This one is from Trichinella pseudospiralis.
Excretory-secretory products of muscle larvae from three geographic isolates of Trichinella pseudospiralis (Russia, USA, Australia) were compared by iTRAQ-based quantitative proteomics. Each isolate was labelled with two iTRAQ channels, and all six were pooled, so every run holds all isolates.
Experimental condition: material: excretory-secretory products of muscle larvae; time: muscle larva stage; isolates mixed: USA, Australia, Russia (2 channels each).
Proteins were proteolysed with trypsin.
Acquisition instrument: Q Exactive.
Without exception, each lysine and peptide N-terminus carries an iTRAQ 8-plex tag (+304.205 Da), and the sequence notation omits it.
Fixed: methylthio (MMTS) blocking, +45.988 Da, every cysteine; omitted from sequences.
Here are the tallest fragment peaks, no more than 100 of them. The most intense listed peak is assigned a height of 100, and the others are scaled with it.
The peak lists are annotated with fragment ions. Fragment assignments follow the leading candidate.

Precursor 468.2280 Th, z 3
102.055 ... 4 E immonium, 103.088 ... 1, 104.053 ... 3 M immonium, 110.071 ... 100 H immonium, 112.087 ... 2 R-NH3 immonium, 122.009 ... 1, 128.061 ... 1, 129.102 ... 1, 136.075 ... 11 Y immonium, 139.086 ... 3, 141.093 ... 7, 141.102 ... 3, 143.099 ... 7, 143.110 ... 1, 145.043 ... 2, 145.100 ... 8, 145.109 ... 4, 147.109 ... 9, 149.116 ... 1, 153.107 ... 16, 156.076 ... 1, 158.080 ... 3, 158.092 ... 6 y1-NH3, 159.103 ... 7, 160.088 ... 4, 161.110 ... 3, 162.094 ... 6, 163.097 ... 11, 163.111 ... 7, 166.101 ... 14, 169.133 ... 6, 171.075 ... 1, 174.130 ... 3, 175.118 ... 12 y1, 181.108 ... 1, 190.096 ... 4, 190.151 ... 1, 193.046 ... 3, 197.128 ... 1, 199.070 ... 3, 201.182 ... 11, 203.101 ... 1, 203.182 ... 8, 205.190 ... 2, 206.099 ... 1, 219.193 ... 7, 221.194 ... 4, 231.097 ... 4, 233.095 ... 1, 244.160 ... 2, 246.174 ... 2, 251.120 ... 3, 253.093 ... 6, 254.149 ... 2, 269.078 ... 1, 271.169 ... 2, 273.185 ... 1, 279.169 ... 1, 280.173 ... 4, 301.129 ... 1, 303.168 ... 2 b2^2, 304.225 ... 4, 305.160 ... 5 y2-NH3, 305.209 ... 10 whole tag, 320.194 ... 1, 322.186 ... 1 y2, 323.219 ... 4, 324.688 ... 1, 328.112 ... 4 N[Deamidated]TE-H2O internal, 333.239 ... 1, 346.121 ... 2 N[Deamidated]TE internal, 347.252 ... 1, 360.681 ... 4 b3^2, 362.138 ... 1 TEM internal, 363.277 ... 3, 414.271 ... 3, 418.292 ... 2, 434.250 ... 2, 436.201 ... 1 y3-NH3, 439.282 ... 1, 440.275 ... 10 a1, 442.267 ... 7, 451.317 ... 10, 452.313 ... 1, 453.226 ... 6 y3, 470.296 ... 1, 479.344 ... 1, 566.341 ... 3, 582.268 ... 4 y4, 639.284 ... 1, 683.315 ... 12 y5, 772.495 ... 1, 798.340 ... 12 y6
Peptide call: YHN[Deamidated]TEMFR
Conf.: confident, 99%
Formula: C55[13C]7H91N16[15N]O18S
Theoretical neutral mass: 1401.6654 Da
Error: -2.3 ppm
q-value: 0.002
Observed mass: 1401.662 Da
Order not fixed by the main ion series: Y1-H2